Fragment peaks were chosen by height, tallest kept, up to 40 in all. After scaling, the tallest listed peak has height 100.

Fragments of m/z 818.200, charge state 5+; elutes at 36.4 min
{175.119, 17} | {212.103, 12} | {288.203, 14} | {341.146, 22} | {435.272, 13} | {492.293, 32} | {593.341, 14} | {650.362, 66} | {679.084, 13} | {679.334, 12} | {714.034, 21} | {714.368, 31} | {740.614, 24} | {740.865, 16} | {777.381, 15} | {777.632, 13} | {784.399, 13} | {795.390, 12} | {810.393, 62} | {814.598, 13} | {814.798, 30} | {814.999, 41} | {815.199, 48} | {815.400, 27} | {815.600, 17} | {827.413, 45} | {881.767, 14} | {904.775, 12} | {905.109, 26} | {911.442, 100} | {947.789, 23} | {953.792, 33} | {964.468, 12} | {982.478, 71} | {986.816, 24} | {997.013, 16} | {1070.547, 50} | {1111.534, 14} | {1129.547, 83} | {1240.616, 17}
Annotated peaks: 175.119 [y1] | 288.203 [y2] | 435.272 [y3] | 492.293 [y4] | 593.341 [y5] | 650.362 [y6] | 810.393 [y7] | 911.442 [y8] | 982.478 [y9] | 1129.547 [y10] | 679.334 [y12²⁺] | 997.013 [b18²⁺] | 1070.547 [b19²⁺] | 714.034 [b19³⁺] | 784.399 [b21³⁺] | 1240.616 [b22²⁺] | 827.413 [b22³⁺] | 881.767 [b23³⁺] | 953.792 [b25³⁺] | 986.816 [b26³⁺] | 964.468 [y9-H2O] | 1111.534 [y10-H2O] | 814.598 [parent-H2O⁵⁺] | 814.798 [parent-NH3⁵⁺] | 212.103 [internal PN] | 341.146 [internal PNE] | 714.368 [b19³⁺ M+1] | 814.999 [parent-NH3⁵⁺ M+1] | 815.199 [parent-NH3⁵⁺ M+2] | 815.400 [parent-NH3⁵⁺ M+3]
Top hit: LKEELVQTAHNDKINGMAFPNEYSEVFATC[Carbamidomethyl]GTGFIR - fairly high
PTMs: carbamidomethylation on C30
Formula: C180H276N48O57S2
Calculated mass: 4085.9615 Da
Share of listed intensity explained: 85%
Backbone bonds with an ion: 17 of 35
Precursor neutral mass: 4085.964 Da
Order taken from the database: L1-A18, P20-N21

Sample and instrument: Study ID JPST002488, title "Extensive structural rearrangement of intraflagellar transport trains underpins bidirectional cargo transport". The sample was taken from Chlamydomonas reinhardtii. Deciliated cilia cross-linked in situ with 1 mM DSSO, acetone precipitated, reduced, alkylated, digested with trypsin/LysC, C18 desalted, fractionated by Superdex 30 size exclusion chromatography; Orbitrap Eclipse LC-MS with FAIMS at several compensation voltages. Sample details: strain: CC-4422 (dhc1b-3, mt+); genotype: dhc1b-3 temperature-sensitive dynein-2 heavy chain mutant; material: cilia; treatment: 34 °C for 10 hours, in situ DSSO cross-linking; medium: Tris-acetate-phosphate (TAP); extract: DSSO cross-linked peptides, size exclusion chromatography fraction; fraction: SEC B2. Digest: trypsin. Mass spectrometer used: Orbitrap Eclipse.